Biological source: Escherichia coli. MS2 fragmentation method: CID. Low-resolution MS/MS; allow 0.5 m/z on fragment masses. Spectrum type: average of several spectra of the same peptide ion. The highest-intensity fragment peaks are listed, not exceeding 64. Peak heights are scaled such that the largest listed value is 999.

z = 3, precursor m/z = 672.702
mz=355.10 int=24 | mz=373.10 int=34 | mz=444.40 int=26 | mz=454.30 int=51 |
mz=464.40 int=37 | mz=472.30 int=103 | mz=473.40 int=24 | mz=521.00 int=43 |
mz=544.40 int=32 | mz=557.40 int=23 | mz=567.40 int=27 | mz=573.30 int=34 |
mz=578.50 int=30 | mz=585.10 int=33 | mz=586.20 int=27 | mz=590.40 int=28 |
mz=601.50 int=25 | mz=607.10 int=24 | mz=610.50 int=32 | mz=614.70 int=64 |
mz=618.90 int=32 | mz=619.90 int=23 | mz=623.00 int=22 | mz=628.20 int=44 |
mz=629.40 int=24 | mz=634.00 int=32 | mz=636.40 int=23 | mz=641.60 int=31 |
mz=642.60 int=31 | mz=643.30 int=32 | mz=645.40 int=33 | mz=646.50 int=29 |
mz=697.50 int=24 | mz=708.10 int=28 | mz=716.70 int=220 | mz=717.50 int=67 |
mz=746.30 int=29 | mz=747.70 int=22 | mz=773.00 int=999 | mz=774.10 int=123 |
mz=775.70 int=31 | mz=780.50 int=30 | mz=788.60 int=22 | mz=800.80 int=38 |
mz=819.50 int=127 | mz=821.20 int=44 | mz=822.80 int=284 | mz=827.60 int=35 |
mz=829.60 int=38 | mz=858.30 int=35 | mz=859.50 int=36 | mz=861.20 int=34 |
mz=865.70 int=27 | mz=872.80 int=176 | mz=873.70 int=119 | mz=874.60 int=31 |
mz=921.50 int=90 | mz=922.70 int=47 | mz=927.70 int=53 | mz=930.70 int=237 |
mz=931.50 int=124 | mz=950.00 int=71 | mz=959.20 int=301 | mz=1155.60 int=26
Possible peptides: {"VGDTVIEFDLPLLEEKAK": "99%"}
Matched intensity: 58%
Cleavages seen: 9 of 17
Annotated peaks:
ion	m/z
b4	373.10
b5-H2O	454.30
b5	472.30
b5 isotope	473.40
y9^2	521.00
b6-H2O	567.40
y10^2	578.50
y12^2	716.70
y13^2	773.00
y14^2	822.80
y15^2	872.80
y16-H2O^2	921.50
y8	927.70
y16^2	930.70
y17^2	959.20
y10	1155.60